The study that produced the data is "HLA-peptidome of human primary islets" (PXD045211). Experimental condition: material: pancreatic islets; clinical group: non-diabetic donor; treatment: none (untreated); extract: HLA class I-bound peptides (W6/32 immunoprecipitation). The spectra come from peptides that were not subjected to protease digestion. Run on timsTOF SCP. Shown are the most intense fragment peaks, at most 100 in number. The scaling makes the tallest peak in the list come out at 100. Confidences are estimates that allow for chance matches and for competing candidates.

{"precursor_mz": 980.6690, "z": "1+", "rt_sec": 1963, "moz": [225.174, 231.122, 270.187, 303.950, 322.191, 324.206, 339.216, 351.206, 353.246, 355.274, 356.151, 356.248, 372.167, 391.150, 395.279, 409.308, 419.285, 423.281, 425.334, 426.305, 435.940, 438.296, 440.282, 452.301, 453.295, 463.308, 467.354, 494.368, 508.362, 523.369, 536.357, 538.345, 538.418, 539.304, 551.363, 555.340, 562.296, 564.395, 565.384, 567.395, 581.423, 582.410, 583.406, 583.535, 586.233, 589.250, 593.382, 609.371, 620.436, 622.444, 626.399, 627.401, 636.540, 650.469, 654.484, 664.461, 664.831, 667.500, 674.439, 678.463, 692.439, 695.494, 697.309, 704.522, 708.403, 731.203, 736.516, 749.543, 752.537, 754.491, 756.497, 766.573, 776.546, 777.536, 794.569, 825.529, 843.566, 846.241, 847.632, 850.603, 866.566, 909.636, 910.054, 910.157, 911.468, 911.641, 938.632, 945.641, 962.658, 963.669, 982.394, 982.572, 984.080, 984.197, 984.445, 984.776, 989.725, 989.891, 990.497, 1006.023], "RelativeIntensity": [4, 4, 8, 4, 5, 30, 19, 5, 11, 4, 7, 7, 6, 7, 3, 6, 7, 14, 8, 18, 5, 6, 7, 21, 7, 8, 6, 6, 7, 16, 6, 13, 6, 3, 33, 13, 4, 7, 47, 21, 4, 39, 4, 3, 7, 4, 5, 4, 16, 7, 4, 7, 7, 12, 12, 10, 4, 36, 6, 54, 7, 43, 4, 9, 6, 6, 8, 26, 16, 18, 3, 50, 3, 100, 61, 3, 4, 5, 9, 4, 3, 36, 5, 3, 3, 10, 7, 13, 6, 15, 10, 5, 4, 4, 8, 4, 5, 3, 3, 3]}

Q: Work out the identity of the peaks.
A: {"y6": 626.40, "y7": 754.49, "b3": 355.27, "b4": 426.31, "b5": 582.41, "b6": 695.49, "b7": 794.57, "y5-NH3": 538.35, "y6-NH3": 609.37, "b5-H2O": 564.40, "b5-NH3": 565.38, "b6-NH3": 678.46, "b7-H2O": 776.55, "b7-NH3": 777.54, "a6": 667.50, "a7": 766.57, "parent-H2O": 962.66, "parent-NH3": 963.67, "b5+i": 583.41}

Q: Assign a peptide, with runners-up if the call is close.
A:
1) LLKARLVPA (99%)

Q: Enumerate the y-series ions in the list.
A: y6 and y7.

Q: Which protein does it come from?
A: Protein FAM171B (FAM171B, Q6P995), residues 20 to 28.

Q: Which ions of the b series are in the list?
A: b3, b4, b5, b6 and b7.